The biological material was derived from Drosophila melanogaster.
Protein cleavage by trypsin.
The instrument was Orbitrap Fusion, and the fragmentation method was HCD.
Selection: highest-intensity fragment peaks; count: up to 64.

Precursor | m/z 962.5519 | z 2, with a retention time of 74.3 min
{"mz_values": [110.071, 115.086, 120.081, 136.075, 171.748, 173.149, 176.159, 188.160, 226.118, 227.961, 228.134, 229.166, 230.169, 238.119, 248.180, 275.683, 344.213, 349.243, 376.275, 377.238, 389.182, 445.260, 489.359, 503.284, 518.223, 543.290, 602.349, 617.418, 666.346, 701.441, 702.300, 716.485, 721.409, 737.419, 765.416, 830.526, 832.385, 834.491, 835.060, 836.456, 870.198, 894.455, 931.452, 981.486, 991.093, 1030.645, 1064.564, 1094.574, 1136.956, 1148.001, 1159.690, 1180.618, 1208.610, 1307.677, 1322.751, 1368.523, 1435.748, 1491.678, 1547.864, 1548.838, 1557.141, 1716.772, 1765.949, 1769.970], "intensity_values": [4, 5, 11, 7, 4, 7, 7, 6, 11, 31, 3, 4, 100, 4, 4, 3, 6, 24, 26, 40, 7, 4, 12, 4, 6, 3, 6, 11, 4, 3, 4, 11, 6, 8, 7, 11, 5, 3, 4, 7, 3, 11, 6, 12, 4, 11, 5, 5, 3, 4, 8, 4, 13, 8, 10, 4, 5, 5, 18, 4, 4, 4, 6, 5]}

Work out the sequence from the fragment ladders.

A precursor at m/z 962.5519 with charge 2+ means a neutral mass of 1923.089 Da.

y ladder (C-terminus first), start = water + proton (19.018):
y1 376.275: +357.257 = K(+229.16)
y2 489.359: +113.084 = L/I
y3 617.418: +128.059 = Q
y4 716.485: +99.067 = V
y5 830.526: +114.041 = N
y7 1030.645: +200.119 = a gap that fits L/I + S, or T + V (order open)
y8 1159.690: +129.045 = E
y9 1322.751: +163.061 = Y
y11 1547.864: +225.113 = a gap that fits P + Q (order open)
What is left from the last y ion to MH+: 376.23 = F with the terminal +229.16

Stepping through the b ions from the N-terminus, beginning from a proton (1.007):
b1 377.238: +376.231 = F with the terminal +229.16
b3 602.349: +225.111 = a gap that fits P + Q (order open)
b4 765.416: +163.067 = Y
b5 894.455: +129.039 = E
b6 981.486: +87.031 = S
b7 1094.574: +113.088 = L/I
b8 1208.610: +114.036 = N
b9 1307.677: +99.067 = V
b10 1435.748: +128.071 = Q
b11 1548.838: +113.090 = L/I
Remaining mass between the last b ion and MH+ - H2O: 357.25 = K(+229.16)

Combined: (tmt)-F<gap 225.111>YESLNVQLK(tmt). These steps give only the mass of each gap. Any L could be I.

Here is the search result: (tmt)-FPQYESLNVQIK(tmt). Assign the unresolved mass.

- PQ: calculated 225.111, observed 225.111
The peptide's calculated mass is 1923.087 Da.

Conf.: 99%
Annotated peaks: 230.17 cleaved tag; 377.24 b1; 376.28 y1; 349.24 a1; 1547.86 y11; 1208.61 b8; 981.49 b6; 489.36 y2; 830.53 y5; 617.42 y3; 716.49 y4; 226.12 int(PQ); 894.46 b5; 120.08 immonium F; 1030.65 y7; 1322.75 y9; 1307.68 b9; 737.42 a4; 1159.69 y8; 136.08 immonium Y; 389.18 int(PQY); 765.42 b4; 518.22 int(PQYE); 602.35 b3; 1094.57 b7; 1435.75 b10; 1548.84 b11; 1180.62 a8; 228.13 int(LN)